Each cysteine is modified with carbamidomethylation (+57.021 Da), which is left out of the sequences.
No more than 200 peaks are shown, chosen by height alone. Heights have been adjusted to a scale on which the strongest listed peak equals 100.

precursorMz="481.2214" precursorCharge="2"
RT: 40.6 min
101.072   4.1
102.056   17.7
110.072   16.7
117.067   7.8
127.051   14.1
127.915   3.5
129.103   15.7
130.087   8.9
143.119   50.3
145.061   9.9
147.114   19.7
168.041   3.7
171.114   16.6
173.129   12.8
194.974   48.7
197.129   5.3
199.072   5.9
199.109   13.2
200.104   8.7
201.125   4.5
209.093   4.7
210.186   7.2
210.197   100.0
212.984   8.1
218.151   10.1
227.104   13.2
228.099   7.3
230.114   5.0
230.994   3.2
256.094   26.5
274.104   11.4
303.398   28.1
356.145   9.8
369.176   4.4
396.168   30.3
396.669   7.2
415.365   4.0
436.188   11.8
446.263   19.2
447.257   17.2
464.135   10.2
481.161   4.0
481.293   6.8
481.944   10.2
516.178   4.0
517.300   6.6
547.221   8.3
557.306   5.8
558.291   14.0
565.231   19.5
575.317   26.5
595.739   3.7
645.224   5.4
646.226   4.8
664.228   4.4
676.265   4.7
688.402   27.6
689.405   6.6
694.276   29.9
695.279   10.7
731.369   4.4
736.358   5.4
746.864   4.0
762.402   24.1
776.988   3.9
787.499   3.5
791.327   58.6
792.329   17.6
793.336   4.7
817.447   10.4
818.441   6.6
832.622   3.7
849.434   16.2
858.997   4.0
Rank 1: AVPEECEK - 99%
Modifications: only the fixed ones; Formula: C39H64N10O16S; Share of listed intensity explained: 35%; Order not shown by the fragments: A1-V2, C6-E7
Fragment annotation:
| m/z | ion |
|---|---|
| 147.114 | y1 |
| 436.188 | y3 |
| 565.231 | y4 |
| 694.276 | y5 |
| 791.327 | y6 |
| 396.168 | y6^2 |
| 171.114 | b2 |
| 129.103 | y1-H2O |
| 130.087 | y1-NH3 |
| 547.221 | y4-H2O |
| 676.265 | y5-H2O |
| 143.119 | a2 |
| 356.145 | int. PEE |
| 516.178 | int. PEEC |
| 645.224 | int. PEECE |
| 102.056 | Imm-E |
| 396.669 | y6^2 isotope |
| 695.279 | y5 isotope |
| 792.329 | y6 isotope |
| 793.336 | y6 2nd isotope |

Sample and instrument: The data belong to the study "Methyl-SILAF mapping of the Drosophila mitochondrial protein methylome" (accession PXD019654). The sample material stems from Drosophila melanogaster. The sample was digested using trypsin. Fragmentation = HCD.